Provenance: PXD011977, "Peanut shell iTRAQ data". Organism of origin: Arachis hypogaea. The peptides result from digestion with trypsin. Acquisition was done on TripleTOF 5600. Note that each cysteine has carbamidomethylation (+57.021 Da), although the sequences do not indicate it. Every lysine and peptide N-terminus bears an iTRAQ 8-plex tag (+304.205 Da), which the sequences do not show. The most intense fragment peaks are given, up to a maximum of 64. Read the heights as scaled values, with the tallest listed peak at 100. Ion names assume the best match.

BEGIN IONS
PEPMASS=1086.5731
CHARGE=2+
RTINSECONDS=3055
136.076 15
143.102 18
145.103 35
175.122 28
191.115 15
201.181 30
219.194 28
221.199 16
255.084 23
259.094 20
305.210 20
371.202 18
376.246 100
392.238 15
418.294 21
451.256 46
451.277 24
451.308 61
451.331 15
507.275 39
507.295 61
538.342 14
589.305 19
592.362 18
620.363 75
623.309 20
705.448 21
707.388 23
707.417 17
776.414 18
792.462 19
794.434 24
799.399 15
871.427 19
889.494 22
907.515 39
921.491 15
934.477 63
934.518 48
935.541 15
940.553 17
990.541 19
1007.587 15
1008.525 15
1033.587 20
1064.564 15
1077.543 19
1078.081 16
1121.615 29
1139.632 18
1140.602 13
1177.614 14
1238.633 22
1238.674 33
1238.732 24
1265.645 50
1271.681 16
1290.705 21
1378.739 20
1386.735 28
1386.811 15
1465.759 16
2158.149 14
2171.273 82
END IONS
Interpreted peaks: {"y1 +R": 175.122, "y5": 623.309, "y8 +PTI": 934.518, "y9 +V": 1033.587, "y11 +TM": 1265.645, "y12 +L": 1378.739, "y13 +S": 1465.759, "b1 +A": 376.246, "b2 +M": 507.295, "b3 +I": 620.363, "b4 +S": 707.417, "b5 +S": 794.434, "b6 +L": 907.515, "b8 +TM": 1139.632, "b9 +V": 1238.674, "b5-H2O": 776.414, "b7-H2O": 990.541, "b8-H2O": 1121.615, "precursor-NH3 2+": 1078.081, "Y immonium": 136.076, "tag ion": 305.210}
Sequence: AMISSLTMVPTIGDIYR, confident, 99%
Theoretical neutral mass: 2171.1637 Da
Precursor mass error: -14.8 ppm
Share of listed intensity explained: 40%
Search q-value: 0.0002